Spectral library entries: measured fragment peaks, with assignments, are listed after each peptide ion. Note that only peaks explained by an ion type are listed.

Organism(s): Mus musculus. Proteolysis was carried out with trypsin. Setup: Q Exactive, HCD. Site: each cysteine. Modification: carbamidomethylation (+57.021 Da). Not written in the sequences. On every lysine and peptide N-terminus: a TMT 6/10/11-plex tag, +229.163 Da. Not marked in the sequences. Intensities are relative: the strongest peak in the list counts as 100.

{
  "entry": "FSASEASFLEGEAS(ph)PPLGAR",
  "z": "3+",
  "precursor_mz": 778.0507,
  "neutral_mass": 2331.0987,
  "mz": [120.08, 141.07, 158.09, 159.08, 175.12, 187.07, 199.07, 207.11, 215.14, 217.08, 230.17, 235.11, 243.13, 303.18, 377.24, 416.26, 464.27, 507.31, 513.32, 535.31, 593.34, 604.33, 610.37, 622.34, 679.39, 723.39, 733.37, 750.43, 751.38, 822.42, 879.47, 881.46, 891.44, 909.45, 936.49, 1028.52, 1038.51, 1056.52, 1065.53, 1178.62],
  "I": [100, 6, 6, 7, 22, 8, 6, 5, 5, 4, 42, 5, 6, 7, 13, 5, 12, 4, 18, 18, 7, 10, 69, 23, 11, 11, 5, 23, 43, 30, 5, 6, 51, 37, 29, 6, 9, 11, 16, 4],
  "ann": ["Imm-F", "int(SA-18)", "y(1)-17", "int(SA)", "y(1)", "int(EG)", "int(SE-18)", "int(SF-28)", "int(LE-28)", "int(SE)", "whole tag", "int(SF)", "int(LE)", "y(3)", "b(1)", "y(4)", "b(2)", "a(3)", "y(5)", "b(3)", "y(6)-17", "b(4)-18", "y(6)", "b(4)", "y(7)-98", "a(5)", "b(5)-18", "y(8)-98", "b(5)", "b(6)", "y(9)-98", "a(7)", "b(7)-18", "b(7)", "y(10)-98", "a(8)", "b(8)-18", "b(8)", "y(11)-98", "y(12)-98"]
}
Probability correct: 0.90